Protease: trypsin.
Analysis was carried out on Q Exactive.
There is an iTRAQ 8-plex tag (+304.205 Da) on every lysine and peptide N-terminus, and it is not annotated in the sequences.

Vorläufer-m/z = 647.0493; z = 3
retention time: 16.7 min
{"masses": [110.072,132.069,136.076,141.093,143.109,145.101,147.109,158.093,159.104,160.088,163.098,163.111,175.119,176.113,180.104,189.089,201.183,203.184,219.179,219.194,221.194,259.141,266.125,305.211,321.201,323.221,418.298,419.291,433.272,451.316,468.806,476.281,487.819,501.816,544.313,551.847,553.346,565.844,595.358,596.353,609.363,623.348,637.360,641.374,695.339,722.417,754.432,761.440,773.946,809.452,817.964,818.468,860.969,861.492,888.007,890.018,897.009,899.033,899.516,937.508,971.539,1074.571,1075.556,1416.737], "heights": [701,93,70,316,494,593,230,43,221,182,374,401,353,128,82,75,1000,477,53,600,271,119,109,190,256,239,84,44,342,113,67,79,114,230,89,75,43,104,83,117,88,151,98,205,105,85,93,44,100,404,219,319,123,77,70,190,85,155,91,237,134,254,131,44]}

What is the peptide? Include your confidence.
{"QKHQSVFTVTR": "confident"}

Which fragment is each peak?
175.12 [y1], 476.28 [y4], 623.35 [y5], 722.42 [y6], 809.45 [y7], 937.51 [y8], 1074.57 [y9], 433.27 [b1], 501.82 [b3(2+)], 565.84 [b4(2+)], 609.36 [b5(2+)], 158.09 [y1-17], 259.14 [y2-17], 773.95 [b8-18(2+)], 641.37 [precursor-17(3+)], 110.07 [imm H], 305.21 [whole tag]

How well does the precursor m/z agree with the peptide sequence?
Calculated m/z 647.0493 implies an error of 0.0 ppm.

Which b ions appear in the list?
b1, b3, b4 and b5.

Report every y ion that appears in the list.
y1, y4, y5, y6, y7, y8 and y9.

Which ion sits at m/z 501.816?
Ion b3(2+) is the peak at m/z 501.816: the first 3 residues (QKH), charge 2+.